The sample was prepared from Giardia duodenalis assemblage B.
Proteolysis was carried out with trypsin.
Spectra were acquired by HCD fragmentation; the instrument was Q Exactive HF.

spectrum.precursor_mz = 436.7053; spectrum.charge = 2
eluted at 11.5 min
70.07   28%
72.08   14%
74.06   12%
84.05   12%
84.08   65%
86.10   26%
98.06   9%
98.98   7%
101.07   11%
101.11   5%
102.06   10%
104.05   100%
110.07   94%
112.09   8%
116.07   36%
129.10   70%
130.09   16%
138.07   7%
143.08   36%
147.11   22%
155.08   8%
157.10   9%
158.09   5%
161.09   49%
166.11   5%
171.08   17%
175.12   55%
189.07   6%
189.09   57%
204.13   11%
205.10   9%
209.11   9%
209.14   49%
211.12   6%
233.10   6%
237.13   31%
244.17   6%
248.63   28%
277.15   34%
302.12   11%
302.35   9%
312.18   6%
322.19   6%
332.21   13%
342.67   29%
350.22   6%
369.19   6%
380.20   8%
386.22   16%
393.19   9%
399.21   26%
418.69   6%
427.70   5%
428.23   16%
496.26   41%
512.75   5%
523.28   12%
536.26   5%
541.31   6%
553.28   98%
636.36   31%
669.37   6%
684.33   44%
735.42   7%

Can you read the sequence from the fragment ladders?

Precursor m/z 436.7053, charge 2+, neutral mass 871.396 Da.

Starting from water plus a proton (19.018), the y series reads from the C-terminus:
y1 175.12: +156.10 = R
y2 312.18: +137.06 = H
y3 399.21: +87.03 = S
y4 496.26: +97.05 = P
y5 553.28: +57.02 = G
y6 684.33: +131.05 = M
Between the last y ion and the whole peptide (MH+): 188.07 = maybe G + M, or S + T; order not shown

These steps get as far as <gap 188.07>MGPSHR, leaving the gaps open.

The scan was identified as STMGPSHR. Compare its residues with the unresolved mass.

188.07 Da is ST, whose residues add up to 188.080.
The peptide's calculated mass is 871.397 Da.

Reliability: secure, 99%
Peaks accounted for: 70.07 = imm(P) | 74.06 = imm(T) | 104.05 = imm(M) | 110.07 = imm(H) | 112.09 = imm(R-NH3) | 155.08 = internal-GP | 158.09 = y1-NH3 | 161.09 = a2 | 171.08 = b2-H2O | 175.12 = y1 | 189.07 = internal-MG | 189.09 = b2 | 205.10 = internal-TM-CO | 233.10 = internal-TM | 248.63 = y4^2 | 277.15 = y5^2 | 302.12 = b3-H2O | 312.18 = y2 | 342.67 = y6^2 | 393.19 = y7^2 | 399.21 = y3 | 427.70 = parent-H2O^2 | 496.26 = y4 | 536.26 = y5-NH3 | 553.28 = y5 | 684.33 = y6